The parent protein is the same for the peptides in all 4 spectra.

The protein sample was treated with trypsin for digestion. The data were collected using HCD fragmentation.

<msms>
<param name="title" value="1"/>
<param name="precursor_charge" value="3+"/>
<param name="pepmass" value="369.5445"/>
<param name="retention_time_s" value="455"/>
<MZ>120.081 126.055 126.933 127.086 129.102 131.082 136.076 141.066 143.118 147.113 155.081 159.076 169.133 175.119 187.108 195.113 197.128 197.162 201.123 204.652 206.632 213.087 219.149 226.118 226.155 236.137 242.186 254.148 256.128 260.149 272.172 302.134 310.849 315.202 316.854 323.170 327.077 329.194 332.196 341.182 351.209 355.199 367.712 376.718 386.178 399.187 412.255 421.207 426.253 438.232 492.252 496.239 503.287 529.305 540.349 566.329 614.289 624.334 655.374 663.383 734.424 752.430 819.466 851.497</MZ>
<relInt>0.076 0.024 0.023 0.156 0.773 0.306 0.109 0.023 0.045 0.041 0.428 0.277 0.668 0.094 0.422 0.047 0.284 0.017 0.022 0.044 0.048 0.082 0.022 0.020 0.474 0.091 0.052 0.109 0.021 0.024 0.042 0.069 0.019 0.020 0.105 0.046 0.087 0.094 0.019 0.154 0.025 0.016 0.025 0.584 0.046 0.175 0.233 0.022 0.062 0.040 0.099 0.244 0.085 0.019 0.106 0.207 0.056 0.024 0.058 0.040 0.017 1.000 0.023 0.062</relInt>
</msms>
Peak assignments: 187.108 -> y2, 315.202 -> y3, 412.255 -> y4, 206.632 -> y4 2+, 540.349 -> y5, 655.374 -> y6, 752.430 -> y7, 376.718 -> y7 2+, 851.497 -> y8, 426.253 -> y8 2+, 316.854 -> y9 3+, 503.287 -> y10 2+, 159.076 -> b2, 256.128 -> b3, 355.199 -> b4, 734.424 -> y7-H2O, 367.712 -> y7-H2O 2+, 141.066 -> b2-H2O, 131.082 -> a2, 254.148 -> internal GPV, 341.182 -> internal PDK, 438.232 -> internal PDKP, 566.329 -> internal PDKPK, 663.383 -> internal PDKPKP
Match: TGPVPDKPKPA
Probability: 0.99
Lower-ranked matches: none in contention

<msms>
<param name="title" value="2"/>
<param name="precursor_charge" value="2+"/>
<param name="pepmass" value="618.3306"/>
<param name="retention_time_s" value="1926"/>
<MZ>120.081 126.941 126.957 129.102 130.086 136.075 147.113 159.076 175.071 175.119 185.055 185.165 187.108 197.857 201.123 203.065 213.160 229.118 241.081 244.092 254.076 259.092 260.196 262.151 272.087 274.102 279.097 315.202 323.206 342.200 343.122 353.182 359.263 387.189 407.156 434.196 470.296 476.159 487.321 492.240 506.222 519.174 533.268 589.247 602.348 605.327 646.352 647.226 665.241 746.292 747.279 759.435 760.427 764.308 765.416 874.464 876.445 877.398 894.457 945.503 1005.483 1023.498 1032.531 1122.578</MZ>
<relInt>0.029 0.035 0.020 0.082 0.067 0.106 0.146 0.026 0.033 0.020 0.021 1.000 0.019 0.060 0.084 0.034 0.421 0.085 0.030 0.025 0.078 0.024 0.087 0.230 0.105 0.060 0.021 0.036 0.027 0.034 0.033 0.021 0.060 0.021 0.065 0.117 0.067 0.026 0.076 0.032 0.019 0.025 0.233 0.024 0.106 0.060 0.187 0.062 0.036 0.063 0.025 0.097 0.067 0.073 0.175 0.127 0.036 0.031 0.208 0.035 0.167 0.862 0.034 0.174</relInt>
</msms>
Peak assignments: 147.113 -> y1, 260.196 -> y2, 359.263 -> y3, 487.321 -> y4, 602.348 -> y5, 765.416 -> y6, 894.457 -> y7, 1023.498 -> y8, 1122.578 -> y9, 213.160 -> b2, 342.200 -> b3, 877.398 -> b7, 129.102 -> y1-H2O, 130.086 -> y1-NH3, 470.296 -> y4-NH3, 876.445 -> y7-H2O, 1005.483 -> y8-H2O, 185.165 -> a2, 201.123 -> internal VE-CO, 229.118 -> internal VE, 241.081 -> internal EE-H2O, 244.092 -> internal DQ, 259.092 -> internal EE, 279.097 -> internal YD, 407.156 -> internal YDQ, 506.222 -> internal YDQV, 136.075 -> imm Y
Match: IVEEYDQVLK
Probability: 0.99
Lower-ranked matches: none in contention

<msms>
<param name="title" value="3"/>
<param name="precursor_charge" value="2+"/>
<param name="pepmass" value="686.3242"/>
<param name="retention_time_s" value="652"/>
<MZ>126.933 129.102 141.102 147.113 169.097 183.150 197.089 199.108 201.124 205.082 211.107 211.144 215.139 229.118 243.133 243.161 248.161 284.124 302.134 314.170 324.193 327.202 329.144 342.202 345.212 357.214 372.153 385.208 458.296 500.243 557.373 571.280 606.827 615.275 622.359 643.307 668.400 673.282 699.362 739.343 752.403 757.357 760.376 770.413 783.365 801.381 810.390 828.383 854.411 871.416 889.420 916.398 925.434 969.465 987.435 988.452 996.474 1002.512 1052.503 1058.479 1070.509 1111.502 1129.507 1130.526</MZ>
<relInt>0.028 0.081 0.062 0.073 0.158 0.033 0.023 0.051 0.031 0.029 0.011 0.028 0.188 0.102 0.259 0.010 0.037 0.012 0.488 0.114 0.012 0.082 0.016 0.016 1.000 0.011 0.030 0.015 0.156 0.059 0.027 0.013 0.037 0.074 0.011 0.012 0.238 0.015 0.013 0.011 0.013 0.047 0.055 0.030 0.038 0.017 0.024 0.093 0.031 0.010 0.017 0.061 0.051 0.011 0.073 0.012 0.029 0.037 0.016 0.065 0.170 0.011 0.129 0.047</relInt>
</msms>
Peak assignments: 205.082 -> y2, 302.134 -> y3, 673.282 -> y8, 801.381 -> y9, 916.398 -> y10, 987.435 -> y11, 1058.479 -> y12, 1129.507 -> y13, 243.133 -> b2, 314.170 -> b3, 385.208 -> b4, 571.280 -> b6, 699.362 -> b7, 770.413 -> b8, 1070.509 -> b12, 284.124 -> y3-H2O, 783.365 -> y9-H2O, 1111.502 -> y13-H2O, 752.403 -> b8-H2O, 810.390 -> b9-NH3, 1052.503 -> b12-H2O, 215.139 -> a2, 357.214 -> a4, 329.144 -> internal AAAD
Match: LEAAADKAGGGEPAD
Probability: 0.99
Lower-ranked matches: none in contention

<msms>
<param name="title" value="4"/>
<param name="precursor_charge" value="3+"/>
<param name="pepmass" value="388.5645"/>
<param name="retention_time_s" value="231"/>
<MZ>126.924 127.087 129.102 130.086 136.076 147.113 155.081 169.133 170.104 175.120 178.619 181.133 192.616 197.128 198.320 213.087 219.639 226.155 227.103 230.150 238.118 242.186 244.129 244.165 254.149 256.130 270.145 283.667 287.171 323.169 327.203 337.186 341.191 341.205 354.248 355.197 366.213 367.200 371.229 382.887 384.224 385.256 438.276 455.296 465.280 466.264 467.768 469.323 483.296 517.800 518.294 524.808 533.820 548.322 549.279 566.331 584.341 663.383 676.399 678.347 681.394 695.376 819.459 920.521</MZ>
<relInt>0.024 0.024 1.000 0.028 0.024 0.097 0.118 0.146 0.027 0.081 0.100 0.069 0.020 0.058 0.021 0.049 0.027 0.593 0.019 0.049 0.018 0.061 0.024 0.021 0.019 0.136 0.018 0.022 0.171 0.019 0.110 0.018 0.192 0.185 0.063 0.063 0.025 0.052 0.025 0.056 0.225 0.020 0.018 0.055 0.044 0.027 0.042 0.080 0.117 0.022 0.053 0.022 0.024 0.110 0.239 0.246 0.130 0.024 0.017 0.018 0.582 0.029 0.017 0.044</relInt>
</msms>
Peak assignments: 244.165 -> y2, 584.341 -> y5, 681.394 -> y6, 341.205 -> y6 2+, 467.768 -> y9 2+, 518.294 -> y10 2+, 230.150 -> b2, 287.171 -> b3, 384.224 -> b4, 192.616 -> b4 2+, 483.296 -> b5, 695.376 -> b7, 920.521 -> b9, 524.808 -> b10 2+, 226.155 -> y2-H2O, 566.331 -> y5-H2O, 283.667 -> y5-H2O 2+, 663.383 -> y6-H2O, 270.145 -> b3-NH3, 366.213 -> b4-H2O, 367.200 -> b4-NH3, 465.280 -> b5-H2O, 466.264 -> b5-NH3, 678.347 -> b7-NH3, 455.296 -> a5, 382.887 -> precursor-NH3 3+, 238.118 -> internal TGP-H2O, 254.149 -> internal GPV, 256.130 -> internal TGP, 354.248 -> internal KPK, 355.197 -> internal TGPV
Match: KTGPVPDKPKP
Probability: 0.99
Lower-ranked matches: none in contention

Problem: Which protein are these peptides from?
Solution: Adenylyl cyclase-associated protein (CAP1, A0A2B4RD26).

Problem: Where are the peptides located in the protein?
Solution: LEAAADKAGGGEPAD (19-33), IVEEYDQVLK (37-46), KTGPVPDKPKP (282-292), TGPVPDKPKPA (283-293).

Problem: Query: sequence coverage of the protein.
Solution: Of 464 residues, they cover 37 (8%).